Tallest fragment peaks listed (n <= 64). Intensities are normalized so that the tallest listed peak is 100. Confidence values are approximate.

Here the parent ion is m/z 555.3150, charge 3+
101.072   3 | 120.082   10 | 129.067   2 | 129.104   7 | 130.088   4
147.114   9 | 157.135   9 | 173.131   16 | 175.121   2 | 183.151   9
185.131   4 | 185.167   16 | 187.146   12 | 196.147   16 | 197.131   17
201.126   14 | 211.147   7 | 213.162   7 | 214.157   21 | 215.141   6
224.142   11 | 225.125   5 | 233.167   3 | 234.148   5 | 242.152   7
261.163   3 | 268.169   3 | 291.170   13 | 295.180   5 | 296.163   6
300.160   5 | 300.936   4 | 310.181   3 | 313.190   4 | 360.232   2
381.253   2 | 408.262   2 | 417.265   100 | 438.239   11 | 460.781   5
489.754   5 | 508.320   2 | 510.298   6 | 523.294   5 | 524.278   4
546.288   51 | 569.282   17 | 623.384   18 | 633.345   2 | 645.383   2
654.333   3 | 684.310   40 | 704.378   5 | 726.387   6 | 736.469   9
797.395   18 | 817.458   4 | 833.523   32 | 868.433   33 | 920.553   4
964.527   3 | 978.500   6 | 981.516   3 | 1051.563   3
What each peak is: 120.082 [F immonium], 175.121 [y1], 185.167 [a2], 213.162 [b2], 633.345 [y5], 704.378 [y6], 726.387 [y13++], 817.458 [y7], 964.527 [y8], 1051.563 [y9]
Rank 1: VITGLESFLADNTKR - 90%
Mods: none | Theoretical neutral mass: 1662.8941 Da | Explained intensity: 8% | Bonds covered: 7 of 14 | Protein: Hydrolase (KII88_04480, A0AB35FYV2) | Organism: Leuconostoc gelidum | Measured neutral mass: 1662.923 Da | Order not shown by the fragments: V1-I2, T3-E6, D11-K14
Looks chimeric with: QLALDMFGSK, charge 2, m/z 555.29; its peaks: 147.114 [y1], 234.148 [y2], 242.152 [b2], 291.170 [y3], 313.190 [b3], 438.239 [y4], 569.282 [y5], 684.310 [y6], 797.395 [y7], 868.433 [y8], 981.516 [y9]

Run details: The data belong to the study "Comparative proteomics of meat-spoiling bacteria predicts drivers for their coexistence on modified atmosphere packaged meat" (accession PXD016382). Experimental condition: material: bacterial cells; medium: meat simulation medium; time: exponential growth phase. Cleaved with trypsin. The instrument in this experiment was Q Exactive HF-X; ions were fragmented by HCD.